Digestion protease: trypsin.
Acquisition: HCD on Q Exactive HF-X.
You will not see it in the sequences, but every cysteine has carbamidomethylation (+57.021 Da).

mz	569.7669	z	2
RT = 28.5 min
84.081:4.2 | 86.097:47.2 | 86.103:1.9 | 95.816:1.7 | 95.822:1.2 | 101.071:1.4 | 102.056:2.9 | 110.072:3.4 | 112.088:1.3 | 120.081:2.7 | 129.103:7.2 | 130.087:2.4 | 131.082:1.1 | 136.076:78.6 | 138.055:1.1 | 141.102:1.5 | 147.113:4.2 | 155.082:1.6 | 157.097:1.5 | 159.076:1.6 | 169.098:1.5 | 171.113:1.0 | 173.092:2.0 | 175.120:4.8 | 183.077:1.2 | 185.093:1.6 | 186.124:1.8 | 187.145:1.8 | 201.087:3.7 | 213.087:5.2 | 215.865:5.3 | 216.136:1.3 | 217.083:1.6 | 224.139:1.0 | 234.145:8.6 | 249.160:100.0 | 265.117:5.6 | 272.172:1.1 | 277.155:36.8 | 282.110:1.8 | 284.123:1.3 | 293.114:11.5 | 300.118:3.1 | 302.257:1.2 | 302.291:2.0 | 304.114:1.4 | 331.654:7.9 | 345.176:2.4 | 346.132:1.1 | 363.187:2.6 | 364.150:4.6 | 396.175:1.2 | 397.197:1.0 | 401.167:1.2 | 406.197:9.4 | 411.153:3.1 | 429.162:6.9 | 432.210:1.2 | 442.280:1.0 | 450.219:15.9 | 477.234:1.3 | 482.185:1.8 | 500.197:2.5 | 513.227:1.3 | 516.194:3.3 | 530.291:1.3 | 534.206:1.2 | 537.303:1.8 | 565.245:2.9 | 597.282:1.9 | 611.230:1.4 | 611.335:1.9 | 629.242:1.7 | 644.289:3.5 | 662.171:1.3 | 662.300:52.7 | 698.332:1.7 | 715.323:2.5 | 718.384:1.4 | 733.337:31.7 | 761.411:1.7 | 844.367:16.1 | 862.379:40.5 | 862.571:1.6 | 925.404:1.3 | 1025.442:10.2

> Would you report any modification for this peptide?
Negative.

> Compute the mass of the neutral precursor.
The neutral mass is 1137.519 Da, from (m/z − 1.00728) × 2.

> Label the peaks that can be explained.
84.08,imm K-NH3
86.10,imm L/I
102.06,imm E
129.10,y1-H2O
130.09,y1-NH3
136.08,imm Y
141.10,int AP-CO
147.11,y1
169.10,int AP
173.09,int EA-CO
183.08,int EA-H2O
185.09,int PD-CO
201.09,int EA
213.09,int PD
216.14,y2-H2O
217.08,int SE
234.15,y2
249.16,a2
265.12,int YE-CO
277.16,b2
282.11,int PDS-H2O
284.12,int APD
293.11,int YE
300.12,int PDS
304.11,int SES
331.65,y6 2+
345.18,y3-H2O
363.19,y3
364.15,int YEA
406.20,b3
429.16,int PDSE
432.21,y4-H2O
450.22,y4
477.23,b4
513.23,y9 2+
516.19,int PDSES
565.25,y5
644.29,y6-H2O
662.30,y6
715.32,y7-H2O
733.34,y7
844.37,y8-H2O
862.38,y8
1025.44,y9

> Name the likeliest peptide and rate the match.
LYEAPDSESK
ID confidence: high, 99%
Close rivals: none

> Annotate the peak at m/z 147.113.
Peak at m/z 147.113, assigned y1: the last residue (K), charge 1+.